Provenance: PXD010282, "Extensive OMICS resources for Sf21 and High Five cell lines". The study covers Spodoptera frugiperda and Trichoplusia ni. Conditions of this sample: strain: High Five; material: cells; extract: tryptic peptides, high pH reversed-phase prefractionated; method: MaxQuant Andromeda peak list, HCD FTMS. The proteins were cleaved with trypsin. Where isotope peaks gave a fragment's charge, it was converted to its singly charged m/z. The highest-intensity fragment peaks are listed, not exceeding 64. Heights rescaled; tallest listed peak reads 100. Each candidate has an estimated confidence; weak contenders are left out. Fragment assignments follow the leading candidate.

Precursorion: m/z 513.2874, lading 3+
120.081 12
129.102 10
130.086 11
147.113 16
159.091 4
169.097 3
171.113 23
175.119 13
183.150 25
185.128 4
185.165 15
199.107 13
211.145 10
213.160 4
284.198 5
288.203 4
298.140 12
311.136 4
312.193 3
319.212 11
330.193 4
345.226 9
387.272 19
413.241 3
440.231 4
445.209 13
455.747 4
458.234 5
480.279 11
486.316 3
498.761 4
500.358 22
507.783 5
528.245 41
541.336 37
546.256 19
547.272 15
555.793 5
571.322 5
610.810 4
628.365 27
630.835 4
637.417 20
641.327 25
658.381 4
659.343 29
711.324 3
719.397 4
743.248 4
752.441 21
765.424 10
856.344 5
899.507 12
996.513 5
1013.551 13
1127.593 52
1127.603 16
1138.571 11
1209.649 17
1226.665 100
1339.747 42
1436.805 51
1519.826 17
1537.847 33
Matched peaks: y1 at 175.12, y2 at 288.20, y3 at 387.27, y4 at 500.36, y5 at 637.42, y5^2 at 319.21, y6 at 752.44, y7 at 899.51, y8 at 1013.55, y9 at 1127.59, y10 at 1226.67, y11 at 1339.75, y12 at 1436.81, b2 at 199.11, b3 at 312.19, y8-NH3 at 996.51, y8-NH3^2 at 498.76, y9-NH3^2 at 555.79, y10-NH3 at 1209.65, a2 at 171.11, a3 at 284.20, precursor at 1537.85, int(PI-CO) at 183.15, int(IV-CO) at 185.17, int(PI) at 211.15, int(IV) at 213.16, Imm-F at 120.08
ID: TPIVNNFDHIVIR, probability 99%
PTMs: none
Elemental formula: C70H112N20O19
Calculated mass: 1536.8413 Da
Error: -0.6 ppm
Share of listed intensity explained: 58%
Cleavages seen: 12 of 12
Organism: Trichoplusia ni